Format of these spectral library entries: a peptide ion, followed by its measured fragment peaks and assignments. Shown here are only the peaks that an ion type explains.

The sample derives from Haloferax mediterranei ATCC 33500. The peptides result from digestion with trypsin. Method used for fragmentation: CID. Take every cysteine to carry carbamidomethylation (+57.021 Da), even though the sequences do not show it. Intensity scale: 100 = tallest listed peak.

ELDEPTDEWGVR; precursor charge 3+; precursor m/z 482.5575
70.064	33	imm(P)
74.060	19	imm(T)
84.045	20	imm(E-H2O)
86.095	25	imm(L/I)
88.039	31	imm(D)
102.054	30	a1
129.101	8	int GV-CO
157.096	7	int GV
159.091	59	imm(W)
215.140	15	a2
217.081	10	int TD
225.122	8	b2-H2O
243.134	7	b2
245.076	26	int DE
250.635	14	y4-NH3^2
314.133	13	int PTD
331.210	100	y3
340.151	22	b3-H2O
443.176	12	int DEPT
469.189	9	b4-H2O
471.228	7	y8-H2O^2
480.233	8	y8^2
517.283	42	y4
566.241	7	b5-H2O
646.330	25	y5
761.355	11	y6
929.372	9	b8
Match confidence: 0.99

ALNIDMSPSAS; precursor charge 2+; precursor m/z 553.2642
70.064	24	imm(P)
86.095	51	imm(L/I)
106.049	70	y1
157.133	25	a2
177.087	39	y2
185.128	26	b2
299.170	100	b3
343.158	16	y4-H2O
361.171	99	y4
448.203	70	y5
640.315	16	b6-H2O
641.294	17	b6-NH3
727.345	13	b7-H2O
745.348	15	b7
983.454	17	b10-NH3
1000.473	14	b10
Match confidence: 0.99